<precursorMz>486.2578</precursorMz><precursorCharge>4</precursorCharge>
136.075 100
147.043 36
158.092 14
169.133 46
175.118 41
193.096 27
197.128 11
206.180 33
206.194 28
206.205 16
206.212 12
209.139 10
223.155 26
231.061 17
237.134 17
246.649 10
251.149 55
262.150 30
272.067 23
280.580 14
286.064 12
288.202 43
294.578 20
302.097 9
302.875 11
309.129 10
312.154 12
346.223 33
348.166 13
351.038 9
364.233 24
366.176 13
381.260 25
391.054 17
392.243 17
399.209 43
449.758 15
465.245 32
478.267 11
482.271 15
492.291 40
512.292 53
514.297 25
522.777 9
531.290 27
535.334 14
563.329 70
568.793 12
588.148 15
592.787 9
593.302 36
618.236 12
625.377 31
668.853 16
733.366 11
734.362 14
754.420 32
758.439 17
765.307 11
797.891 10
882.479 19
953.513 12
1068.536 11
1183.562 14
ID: HLLQAPVDDAQEILHSR [0.99]
Modified residues: none
Molecular formula: C84H136N26O27
Precursor error: -2.4 ppm
Explained intensity: 40%
Backbone bonds with an ion: 14 of 16
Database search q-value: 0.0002
From protein: Protein transport protein Sec23A (Sec23a, Q01405)
Position in protein: 683-699
Taxon: Mus musculus
Observed mass: 1941.002 Da
Residues the ladder does not order: H1-L2, P6-V7
Peak labels: b5 (563.329) | b2 (251.149) | y4 (512.292) | y3 (399.209) | y1 (175.118) | b4 (492.291) | b3-H2O (346.223) | y6 (754.420) | y5 (625.377) | y2 (262.150) | a2 (223.155) | b3 (364.233) | y7 (882.479) | a5 (535.334) | y10 (1183.562) | y1-NH3 (158.092) | int(PVD) (312.154) | y8 (953.513) | y9 (1068.536) | b4++ (246.649) | int(DDA) (302.097)

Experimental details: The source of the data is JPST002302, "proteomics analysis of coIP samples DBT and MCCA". Source organism: Mus musculus. Sample details: genotype: wild type; treatment: anti-MCCA antibody pull-down. Proteolysis: trypsin. Instrument: Q Exactive, HCD.